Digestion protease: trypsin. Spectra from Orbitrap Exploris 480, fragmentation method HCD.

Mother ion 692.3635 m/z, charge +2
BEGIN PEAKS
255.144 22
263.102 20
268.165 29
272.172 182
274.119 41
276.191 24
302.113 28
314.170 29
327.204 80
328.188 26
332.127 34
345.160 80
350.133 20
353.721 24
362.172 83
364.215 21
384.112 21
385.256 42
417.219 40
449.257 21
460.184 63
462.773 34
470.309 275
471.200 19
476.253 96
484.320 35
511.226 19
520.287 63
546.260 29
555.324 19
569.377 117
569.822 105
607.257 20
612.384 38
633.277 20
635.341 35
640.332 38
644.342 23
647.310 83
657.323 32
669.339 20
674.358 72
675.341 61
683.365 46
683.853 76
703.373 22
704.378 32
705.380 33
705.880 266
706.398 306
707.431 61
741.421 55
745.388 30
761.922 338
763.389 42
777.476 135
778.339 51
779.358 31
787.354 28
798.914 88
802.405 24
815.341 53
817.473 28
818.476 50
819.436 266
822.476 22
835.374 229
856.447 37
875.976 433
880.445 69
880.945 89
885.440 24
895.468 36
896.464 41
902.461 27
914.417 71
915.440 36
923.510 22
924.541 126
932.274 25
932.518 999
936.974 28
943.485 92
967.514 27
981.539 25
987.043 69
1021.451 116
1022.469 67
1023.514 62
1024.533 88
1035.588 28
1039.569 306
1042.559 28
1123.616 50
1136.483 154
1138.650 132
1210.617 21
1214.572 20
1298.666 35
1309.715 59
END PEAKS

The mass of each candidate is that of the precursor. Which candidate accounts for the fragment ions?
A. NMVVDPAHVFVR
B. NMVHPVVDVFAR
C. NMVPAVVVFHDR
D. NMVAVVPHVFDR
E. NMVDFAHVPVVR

The answer is E. Ion matches (b and y): 6 for A, 7 for B, 6 for C, 6 for D and 16 for E.

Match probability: 0.99
Interpreted peaks: y4 = 470.309; y5 = 569.377; y6++ = 353.721; y7 = 777.476; y8 = 924.541; y8++ = 462.773; y9 = 1039.569; y9++ = 520.287; y10 = 1138.650; y10++ = 569.822; y11++ = 635.341; b3 = 345.160; b4 = 460.184; b5 = 607.257; b7 = 815.341; b8 = 914.417; a7 = 787.354; p-H2O++ = 683.365; p-NH3++ = 683.853; int VDF = 362.172; int DFAH = 471.200
Likely also present: NVLLDGRPVAVSDEQVLPR [z=3] - y2 = 272.172; b3 = 327.204; y3 = 385.256; y4 = 484.320; y5 = 612.384; y6 = 741.421; y7 = 856.447; y8 = 943.485; b10 = 1035.588; y9 = 1042.559; y12 = 1309.715